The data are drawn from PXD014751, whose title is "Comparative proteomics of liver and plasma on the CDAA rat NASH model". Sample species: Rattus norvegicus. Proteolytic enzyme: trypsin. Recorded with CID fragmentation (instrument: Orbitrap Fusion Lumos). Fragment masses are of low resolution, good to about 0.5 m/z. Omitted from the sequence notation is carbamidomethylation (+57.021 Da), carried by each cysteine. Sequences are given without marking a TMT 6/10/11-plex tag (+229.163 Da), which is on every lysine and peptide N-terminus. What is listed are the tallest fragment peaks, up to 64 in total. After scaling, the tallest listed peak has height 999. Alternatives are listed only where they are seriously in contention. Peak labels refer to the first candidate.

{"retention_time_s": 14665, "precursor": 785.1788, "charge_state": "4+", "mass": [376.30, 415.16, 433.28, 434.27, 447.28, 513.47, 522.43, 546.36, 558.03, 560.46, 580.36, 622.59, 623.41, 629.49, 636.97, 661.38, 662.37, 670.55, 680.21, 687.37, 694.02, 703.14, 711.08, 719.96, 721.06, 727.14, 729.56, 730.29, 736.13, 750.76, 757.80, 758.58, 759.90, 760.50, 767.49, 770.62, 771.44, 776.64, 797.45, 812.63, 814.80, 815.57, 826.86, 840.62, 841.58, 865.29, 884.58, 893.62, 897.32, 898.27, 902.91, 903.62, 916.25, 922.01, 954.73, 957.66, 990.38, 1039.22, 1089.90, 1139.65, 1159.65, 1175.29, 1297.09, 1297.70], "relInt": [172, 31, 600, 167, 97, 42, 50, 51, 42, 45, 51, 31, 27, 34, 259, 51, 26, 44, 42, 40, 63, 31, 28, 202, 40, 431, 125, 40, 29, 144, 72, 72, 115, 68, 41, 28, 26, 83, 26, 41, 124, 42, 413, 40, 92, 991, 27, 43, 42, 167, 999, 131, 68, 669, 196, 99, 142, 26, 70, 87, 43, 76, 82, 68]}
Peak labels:
376.30: y1 +K
433.28: y2 +G
546.36: y3 +L
661.38: y4 +D
812.63: y13²⁺
687.37: b5
758.58: b6 +A
729.56: b13²⁺
814.80: b15²⁺ +GI
1297.09: b24²⁺
662.37: y4 isotope
Suggested sequence: GFPVGAATLADEVGIDVAQHVAEDLGK
How sure: near certain
Theoretical neutral mass: 3136.6810 Da
Precursor mass error: +1.6 ppm
Explained intensity: 17%
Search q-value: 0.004
Measured neutral mass: 3136.686 Da
Termini: one end was not made by the enzyme